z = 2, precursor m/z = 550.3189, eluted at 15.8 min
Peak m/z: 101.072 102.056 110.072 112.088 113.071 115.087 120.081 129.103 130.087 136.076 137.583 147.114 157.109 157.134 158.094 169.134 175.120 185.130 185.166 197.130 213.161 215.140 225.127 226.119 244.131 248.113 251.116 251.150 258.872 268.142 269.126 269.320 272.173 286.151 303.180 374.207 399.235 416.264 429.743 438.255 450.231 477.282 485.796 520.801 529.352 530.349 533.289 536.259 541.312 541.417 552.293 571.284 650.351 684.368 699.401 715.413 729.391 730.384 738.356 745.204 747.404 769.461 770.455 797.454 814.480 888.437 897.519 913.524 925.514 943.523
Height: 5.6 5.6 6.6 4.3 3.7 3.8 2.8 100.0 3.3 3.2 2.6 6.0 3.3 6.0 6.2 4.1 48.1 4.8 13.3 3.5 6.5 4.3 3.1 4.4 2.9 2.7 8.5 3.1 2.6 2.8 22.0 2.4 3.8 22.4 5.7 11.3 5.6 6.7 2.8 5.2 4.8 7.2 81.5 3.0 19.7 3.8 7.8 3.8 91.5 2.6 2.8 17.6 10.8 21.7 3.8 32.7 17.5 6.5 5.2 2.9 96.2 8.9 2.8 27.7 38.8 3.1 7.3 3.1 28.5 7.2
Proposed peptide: ERVGELIQR
Estimated confidence: 0.99
Modified residues: none; Molecular formula: C46H82N16O15; Intensity explained: 56%; Bond coverage: 7 of 8
Peak identities: imm. Q 101.072; a1 102.056; imm. R-NH3 112.088; y1-H2O 157.109; y1-NH3 158.094; y1 175.120; b2-H2O 268.142; b2-NH3 269.126; b2 286.151; y2 303.180; b7^2 399.235; y3 416.264; y8-NH3^2 477.282; y8^2 485.796; y4 529.352; p-H2O^2 541.312; b5 571.284; b6 684.368; y6 715.413; a7 769.461; b7 797.454; y7 814.480; a8 897.519; b8 925.514

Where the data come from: The sample: material: cells; genotype: wild type; treatment: electron donor: methanol; dose: 20 mM; medium: sulfate basal medium with cobalt and vitamin B12; time: mid-exponential phase. The protease here was trypsin. Fragmentation by HCD; spectra measured on Orbitrap Exploris 480.